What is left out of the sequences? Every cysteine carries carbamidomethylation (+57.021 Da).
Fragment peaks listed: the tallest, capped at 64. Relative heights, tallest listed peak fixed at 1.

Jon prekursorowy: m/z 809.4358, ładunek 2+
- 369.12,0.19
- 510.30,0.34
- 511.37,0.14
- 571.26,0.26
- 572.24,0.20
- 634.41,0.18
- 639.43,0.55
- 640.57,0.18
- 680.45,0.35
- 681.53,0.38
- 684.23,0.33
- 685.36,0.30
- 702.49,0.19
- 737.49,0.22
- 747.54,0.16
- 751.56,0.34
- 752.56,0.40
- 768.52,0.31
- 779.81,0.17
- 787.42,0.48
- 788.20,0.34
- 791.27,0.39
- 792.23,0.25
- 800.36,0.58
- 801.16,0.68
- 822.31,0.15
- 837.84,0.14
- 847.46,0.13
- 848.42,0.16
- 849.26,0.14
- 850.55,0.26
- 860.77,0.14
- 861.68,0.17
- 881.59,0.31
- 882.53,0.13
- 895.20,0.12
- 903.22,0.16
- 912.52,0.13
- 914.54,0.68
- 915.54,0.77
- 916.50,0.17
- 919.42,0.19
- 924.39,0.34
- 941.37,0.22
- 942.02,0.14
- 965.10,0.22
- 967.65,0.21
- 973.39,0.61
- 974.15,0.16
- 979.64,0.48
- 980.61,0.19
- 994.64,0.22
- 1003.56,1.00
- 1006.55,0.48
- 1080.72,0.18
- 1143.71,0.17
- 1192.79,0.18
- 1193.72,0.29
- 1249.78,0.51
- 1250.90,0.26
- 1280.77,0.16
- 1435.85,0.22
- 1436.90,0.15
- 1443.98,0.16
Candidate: (+26.02)-RGEGPTLIETISYR
Assignment confidence: 0.70
Peak annotations: 639.43: y_5, 768.52: y_6 +E, 881.59: y_7 +I, 994.64: y_8 +L, 1192.79: y_10 +PT, 1249.78: y_11 +G, 1435.85: y_13 +GE, 369.12: b_3 +(+26.02)-RGE, 737.49: b_7, 850.55: b_8 +I, 979.64: b_9 +E, 1080.72: b_10 +T, 1193.72: b_11 +I, 1280.77: b_12 +S, 1443.98: b_13 +Y, 800.36: precursor-H2O²⁺, 640.57: y_5 13C, 882.53: y_7 13C, 980.61: b_9 13C, 1250.90: y_11 13C, 1436.90: y_13 13C

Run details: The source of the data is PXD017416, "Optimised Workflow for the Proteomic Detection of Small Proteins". The sample under study is from Bacillus subtilis subsp. subtilis str. 168. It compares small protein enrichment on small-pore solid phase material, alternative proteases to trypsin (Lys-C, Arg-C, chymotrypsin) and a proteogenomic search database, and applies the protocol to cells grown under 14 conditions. Sample conditions: strain: 168 trp+; material: cells; extract: trypsin digest; method: LTQ Orbitrap Elite, CID. The proteins were cleaved with trypsin. Fragmented using CID. Fragment tolerance: 0.5 m/z.